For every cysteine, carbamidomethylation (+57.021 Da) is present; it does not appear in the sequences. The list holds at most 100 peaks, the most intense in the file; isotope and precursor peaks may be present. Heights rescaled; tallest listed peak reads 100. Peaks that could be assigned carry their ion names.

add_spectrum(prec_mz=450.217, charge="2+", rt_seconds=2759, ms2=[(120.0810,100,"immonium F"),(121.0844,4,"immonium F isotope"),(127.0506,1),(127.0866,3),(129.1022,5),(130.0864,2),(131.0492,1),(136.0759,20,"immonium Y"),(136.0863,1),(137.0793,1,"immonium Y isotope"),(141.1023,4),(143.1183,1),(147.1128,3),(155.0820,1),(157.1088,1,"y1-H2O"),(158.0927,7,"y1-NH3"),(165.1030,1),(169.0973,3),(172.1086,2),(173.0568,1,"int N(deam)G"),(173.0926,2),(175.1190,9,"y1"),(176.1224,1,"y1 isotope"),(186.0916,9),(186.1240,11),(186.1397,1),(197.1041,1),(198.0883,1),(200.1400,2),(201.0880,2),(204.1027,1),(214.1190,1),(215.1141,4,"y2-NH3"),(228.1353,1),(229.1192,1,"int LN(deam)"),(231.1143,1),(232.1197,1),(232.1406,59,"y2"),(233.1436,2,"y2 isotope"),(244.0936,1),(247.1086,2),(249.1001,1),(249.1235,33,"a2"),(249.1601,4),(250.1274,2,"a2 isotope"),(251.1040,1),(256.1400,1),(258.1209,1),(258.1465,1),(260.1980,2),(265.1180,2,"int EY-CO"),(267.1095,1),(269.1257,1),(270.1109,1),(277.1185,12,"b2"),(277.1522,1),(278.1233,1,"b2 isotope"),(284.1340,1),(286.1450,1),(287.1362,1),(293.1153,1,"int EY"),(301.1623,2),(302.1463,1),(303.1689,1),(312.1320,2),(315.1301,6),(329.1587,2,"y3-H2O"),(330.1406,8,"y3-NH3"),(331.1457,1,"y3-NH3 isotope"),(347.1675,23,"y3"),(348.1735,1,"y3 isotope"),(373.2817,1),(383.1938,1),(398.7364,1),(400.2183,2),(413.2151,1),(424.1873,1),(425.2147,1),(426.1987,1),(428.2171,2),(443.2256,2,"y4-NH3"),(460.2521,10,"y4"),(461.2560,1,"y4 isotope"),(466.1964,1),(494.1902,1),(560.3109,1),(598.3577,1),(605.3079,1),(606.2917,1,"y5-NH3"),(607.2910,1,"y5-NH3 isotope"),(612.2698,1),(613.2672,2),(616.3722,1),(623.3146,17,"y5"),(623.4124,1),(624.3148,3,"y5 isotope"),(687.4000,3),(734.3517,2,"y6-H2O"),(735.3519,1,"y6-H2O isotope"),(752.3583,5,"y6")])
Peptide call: FEYLN(deam)GR (confidence 99%)
Share of listed intensity explained: 76%
Backbone bonds with an ion: 6 of 6
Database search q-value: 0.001
Measured neutral mass: 898.419 Da
Order not fixed by the main ion series: none

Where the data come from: For digestion, trypsin was used. The instrument was Q Exactive, and the fragmentation method was HCD.